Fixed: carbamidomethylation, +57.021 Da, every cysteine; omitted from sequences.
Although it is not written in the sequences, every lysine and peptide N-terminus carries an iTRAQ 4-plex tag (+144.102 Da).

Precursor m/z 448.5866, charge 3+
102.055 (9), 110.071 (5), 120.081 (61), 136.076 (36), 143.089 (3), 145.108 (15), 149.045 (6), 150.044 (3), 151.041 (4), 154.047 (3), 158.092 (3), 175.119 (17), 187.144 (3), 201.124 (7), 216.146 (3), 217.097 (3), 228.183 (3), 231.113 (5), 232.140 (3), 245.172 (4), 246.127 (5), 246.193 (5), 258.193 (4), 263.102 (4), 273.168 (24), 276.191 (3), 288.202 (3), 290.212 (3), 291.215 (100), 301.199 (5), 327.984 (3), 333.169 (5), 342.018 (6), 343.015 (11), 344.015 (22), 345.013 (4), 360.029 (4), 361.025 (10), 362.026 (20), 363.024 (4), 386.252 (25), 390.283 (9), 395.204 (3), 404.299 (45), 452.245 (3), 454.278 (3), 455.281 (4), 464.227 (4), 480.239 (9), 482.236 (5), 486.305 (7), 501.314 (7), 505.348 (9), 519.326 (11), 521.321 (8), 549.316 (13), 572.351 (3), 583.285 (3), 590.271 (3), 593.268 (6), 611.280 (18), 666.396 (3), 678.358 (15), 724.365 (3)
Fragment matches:
- y1, 291.215
- y2, 404.299
- y3, 519.326
- y4, 666.396
- b1, 273.168
- b2, 386.252
- b3, 549.316
- b4, 678.358
- y3-H2O, 501.314
- a1, 245.172
- a3, 521.321
- FD internal, 263.102
- imm E, 102.055
- imm F, 120.081
- imm Y, 136.076
- cleaved tag, 145.108
Sequence: QLYEFDIK
Confidence: 99%
Also possible: none close
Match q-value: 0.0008; From protein: N-acetylglucosamine-6-sulfatase (Gns, Q8BFR4); Observed mass: 1342.738 Da; Residues whose order the peaks leave open: none

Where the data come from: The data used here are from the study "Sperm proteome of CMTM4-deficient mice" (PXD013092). Taxon: Mus musculus. Sample details: material: sperm; itraq mix: Cmtm4 knockout and wild type. Proteolytic enzyme: trypsin. The instrument was Q Exactive.